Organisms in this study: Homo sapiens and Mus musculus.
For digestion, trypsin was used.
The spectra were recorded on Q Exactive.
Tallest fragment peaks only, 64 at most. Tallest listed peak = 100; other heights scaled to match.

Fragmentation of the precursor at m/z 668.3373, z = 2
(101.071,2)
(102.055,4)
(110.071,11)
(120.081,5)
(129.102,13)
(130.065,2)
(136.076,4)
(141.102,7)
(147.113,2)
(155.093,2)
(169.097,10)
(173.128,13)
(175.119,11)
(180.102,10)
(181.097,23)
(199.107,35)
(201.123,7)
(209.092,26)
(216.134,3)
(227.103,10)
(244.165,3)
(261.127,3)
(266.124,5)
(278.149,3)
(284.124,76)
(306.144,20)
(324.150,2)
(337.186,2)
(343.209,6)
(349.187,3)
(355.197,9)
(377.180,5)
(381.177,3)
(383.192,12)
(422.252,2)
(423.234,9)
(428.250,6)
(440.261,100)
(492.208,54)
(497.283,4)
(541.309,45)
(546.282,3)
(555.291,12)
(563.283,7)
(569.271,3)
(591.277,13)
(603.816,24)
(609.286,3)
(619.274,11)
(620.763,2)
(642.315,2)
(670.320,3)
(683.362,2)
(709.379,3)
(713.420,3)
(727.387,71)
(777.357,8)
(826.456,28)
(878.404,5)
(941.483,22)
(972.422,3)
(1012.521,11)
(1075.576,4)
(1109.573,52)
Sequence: EPPADVWTPPAR, probability 0.99
Mods: none
Precursor mass error: -1.4 ppm
Bonds covered: 10 of 11
Source protein: E3 ubiquitin/ISG15 ligase TRIM25 (TRIM25, Q14258)
Location: 84-95
Residues whose order the peaks leave open: P10-A11
Annotated peaks:
ion	m/z
a1	102.055
int. PA-CO	141.102
int. PA	169.097
y1	175.119
a2	199.107
b2-H2O	209.092
b2	227.103
int. PAD	284.124
b3-H2O	306.144
y3	343.209
b4-H2O	377.180
int. PPAD	381.177
int. PADV	383.192
y4-H2O	422.252
y4-NH3	423.234
y4	440.261
b5-H2O	492.208
y5	541.309
y10-H2O++	546.282
y10++	555.291
int. PADVW	569.271
b6-H2O	591.277
y11++	603.816
b6	609.286
int. PADVWT	670.320
y6-H2O	709.379
y6	727.387
b7-H2O	777.357
y7	826.456
b8-H2O	878.404
y8	941.483
y9	1012.521
y10	1109.573